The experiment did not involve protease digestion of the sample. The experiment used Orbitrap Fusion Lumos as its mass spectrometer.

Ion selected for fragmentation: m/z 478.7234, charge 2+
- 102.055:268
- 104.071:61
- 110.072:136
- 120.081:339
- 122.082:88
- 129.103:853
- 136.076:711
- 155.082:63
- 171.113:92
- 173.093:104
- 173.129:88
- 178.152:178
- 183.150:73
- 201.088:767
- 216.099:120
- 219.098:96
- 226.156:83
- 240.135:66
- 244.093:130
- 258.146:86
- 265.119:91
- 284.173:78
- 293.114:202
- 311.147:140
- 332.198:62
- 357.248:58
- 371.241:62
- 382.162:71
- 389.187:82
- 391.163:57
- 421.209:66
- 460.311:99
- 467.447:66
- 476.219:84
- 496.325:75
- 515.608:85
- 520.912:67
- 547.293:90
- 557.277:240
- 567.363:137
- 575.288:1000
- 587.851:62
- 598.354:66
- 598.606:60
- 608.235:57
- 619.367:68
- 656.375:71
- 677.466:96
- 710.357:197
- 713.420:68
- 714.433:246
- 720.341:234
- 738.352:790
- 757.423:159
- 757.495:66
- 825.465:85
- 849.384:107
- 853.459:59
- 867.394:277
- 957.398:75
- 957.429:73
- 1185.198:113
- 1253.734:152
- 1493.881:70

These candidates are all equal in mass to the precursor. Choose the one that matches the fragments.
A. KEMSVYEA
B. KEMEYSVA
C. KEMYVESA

A - KEMSVYEA. Matching the b and y ions to the spectrum gives 8 for A, 3 for B and 3 for C.

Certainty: 0.99
Assignments: 575.288 b5, 738.352 b6, 201.088 y2-H2O, 136.076 immonium Y, 867.394 b7, 102.055 immonium E, 557.277 b5-H2O, 720.341 b6-H2O, 293.114 YE internal, 710.357 a6, 849.384 b7-H2O, 219.098 y2, 265.119 YE-CO internal, 547.293 a5, 258.146 b2, 476.219 b4, 389.187 b3, 382.162 y3, 240.135 b2-H2O